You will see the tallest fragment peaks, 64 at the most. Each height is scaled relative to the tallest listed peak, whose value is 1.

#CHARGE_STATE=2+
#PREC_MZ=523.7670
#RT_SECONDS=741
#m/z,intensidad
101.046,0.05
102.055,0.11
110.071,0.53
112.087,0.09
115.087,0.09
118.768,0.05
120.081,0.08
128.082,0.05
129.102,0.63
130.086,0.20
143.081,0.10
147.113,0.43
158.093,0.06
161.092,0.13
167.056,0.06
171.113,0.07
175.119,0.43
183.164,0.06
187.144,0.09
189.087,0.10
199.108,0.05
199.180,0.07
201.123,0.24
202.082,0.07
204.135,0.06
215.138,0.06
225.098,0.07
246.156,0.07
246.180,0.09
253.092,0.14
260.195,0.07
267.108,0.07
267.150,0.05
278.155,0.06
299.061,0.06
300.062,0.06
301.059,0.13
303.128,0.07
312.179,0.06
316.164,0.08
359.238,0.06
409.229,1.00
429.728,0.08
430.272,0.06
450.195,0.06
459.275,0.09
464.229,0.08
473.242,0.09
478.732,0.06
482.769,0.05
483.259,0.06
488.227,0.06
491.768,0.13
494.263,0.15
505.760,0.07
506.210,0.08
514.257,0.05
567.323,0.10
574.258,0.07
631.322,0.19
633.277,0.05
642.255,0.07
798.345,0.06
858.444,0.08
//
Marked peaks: 147.11 = y1; 260.20 = y2; 494.26 = y4; 631.32 = y5; 316.16 = y5^2; 858.44 = y7; 429.73 = y7^2; 473.24 = y8^2; 189.09 = b2; 303.13 = b3; 129.10 = y1-H2O; 130.09 = y1-NH3; 567.32 = y5-CH4SO; 161.09 = a2; 491.77 = p-CH4SO^2; 110.07 = immonium H
Candidate: TSNLHSM[Oxidation]LK 99%
Molecular formula: C43H75N13O15S; Precursor mass error: -3.0 ppm; Intensity explained: 39%; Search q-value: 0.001; Organism: Marchantia polymorpha; Observed mass: 1045.519 Da

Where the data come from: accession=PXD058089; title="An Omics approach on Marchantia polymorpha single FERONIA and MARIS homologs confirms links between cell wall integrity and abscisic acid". Sample organism: Marchantia polymorpha. Experimental condition: run type: fraction series; material: thallus with rhizoids; pooled conditions: Tak-1, Tak-2, Mpfer-1, Mpmri-1; extract: strong cation exchange fractionation; fraction: SCX fraction 8. Proteins were subjected to digestion with trypsin. Instrument: Q Exactive Plus; fragmentation: HCD.